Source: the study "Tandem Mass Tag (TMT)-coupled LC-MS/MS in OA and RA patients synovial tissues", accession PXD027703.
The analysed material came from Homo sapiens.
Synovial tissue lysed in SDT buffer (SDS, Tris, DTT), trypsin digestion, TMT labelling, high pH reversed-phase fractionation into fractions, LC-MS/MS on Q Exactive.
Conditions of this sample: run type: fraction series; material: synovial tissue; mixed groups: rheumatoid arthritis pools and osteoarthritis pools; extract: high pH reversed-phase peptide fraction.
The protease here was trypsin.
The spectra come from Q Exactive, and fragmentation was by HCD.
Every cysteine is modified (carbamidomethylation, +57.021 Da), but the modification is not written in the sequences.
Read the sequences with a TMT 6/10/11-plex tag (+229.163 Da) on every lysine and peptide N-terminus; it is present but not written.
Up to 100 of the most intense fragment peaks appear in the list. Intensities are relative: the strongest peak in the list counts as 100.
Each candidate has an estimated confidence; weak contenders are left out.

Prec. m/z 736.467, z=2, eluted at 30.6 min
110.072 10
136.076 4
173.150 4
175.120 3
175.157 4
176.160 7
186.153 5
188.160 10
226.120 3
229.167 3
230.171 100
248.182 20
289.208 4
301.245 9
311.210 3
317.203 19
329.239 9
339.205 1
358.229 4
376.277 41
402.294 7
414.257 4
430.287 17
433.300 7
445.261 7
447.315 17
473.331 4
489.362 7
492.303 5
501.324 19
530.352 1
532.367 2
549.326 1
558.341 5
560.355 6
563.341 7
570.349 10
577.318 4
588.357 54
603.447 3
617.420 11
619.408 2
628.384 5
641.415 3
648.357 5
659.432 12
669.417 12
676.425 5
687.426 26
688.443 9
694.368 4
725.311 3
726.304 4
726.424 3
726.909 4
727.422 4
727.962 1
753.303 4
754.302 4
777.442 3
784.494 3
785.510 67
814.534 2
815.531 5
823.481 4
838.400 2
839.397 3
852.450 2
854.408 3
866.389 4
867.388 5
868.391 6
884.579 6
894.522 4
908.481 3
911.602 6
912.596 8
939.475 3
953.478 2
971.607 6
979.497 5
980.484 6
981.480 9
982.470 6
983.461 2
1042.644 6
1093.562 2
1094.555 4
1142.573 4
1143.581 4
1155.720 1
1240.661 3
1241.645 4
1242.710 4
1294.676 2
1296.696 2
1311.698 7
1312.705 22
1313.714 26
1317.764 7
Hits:
1. SLASVPAGIAK 99%
Formula: C61[13C]8H120N14[15N]2O18
Monoisotopic mass: 1470.9176 Da
Explained intensity: 53%
Cleavages seen: 8 of 10
Taxon: Homo sapiens
Explained peaks: 376.277 is y1, 447.315 is y2, 617.420 is y4, 785.510 is y6, 884.579 is y7, 971.607 is y8, 1042.644 is y9, 317.203 is b1, 430.287 is b2, 501.324 is b3, 588.357 is b4, 687.426 is b5, 570.349 is b4-18, 669.417 is b5-18, 894.522 is b8-18, 289.208 is a1, 402.294 is a2, 473.331 is a3, 659.432 is a5, 727.962 is p-17^2, 226.120 is int PAG, 339.205 is int PAGI, 230.171 is intact tag